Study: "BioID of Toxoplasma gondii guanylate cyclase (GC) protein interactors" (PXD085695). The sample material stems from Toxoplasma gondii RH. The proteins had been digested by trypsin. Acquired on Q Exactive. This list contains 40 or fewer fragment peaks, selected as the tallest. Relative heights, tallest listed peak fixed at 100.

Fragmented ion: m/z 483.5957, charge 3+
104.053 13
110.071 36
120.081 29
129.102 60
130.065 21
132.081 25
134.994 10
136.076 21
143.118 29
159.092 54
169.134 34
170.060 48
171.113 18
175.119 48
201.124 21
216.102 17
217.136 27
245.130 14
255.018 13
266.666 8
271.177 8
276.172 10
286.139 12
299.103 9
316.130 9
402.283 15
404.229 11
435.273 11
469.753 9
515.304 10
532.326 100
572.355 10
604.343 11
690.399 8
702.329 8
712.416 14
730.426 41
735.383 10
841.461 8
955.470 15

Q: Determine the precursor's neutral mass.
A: With 1.00728 as the proton mass, (m/z − 1.00728) × 3 = 1447.765 Da.

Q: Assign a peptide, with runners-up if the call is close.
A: WEFKQPTPFLR [99%]

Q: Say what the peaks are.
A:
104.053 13 ?
110.071 36 ?
120.081 29 immonium F
129.102 60 ?
130.065 21 ?
132.081 25 ?
134.994 10 ?
136.076 21 ?
143.118 29 ?
159.092 54 immonium W
169.134 34 ?
170.060 48 ?
171.113 18 ?
175.119 48 y1
201.124 21 ?
216.102 17 ?
217.136 27 ?
245.130 14 ?
255.018 13 ?
266.666 8 y4++
271.177 8 y2-NH3
276.172 10 ?
286.139 12 ?
299.103 9 ?
316.130 9 b2
402.283 15 ?
404.229 11 int FKQ
435.273 11 y3
469.753 9 ?
515.304 10 y4-NH3
532.326 100 y4
572.355 10 ?
604.343 11 ?
690.399 8 ?
702.329 8 b5-NH3
712.416 14 y6-H2O
730.426 41 y6
735.383 10 ?
841.461 8 y7-NH3
955.470 15 ?

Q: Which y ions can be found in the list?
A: y1, y3, y4 and y6.

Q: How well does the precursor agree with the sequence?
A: m/z (calc) = 483.5943; error = +2.8 ppm.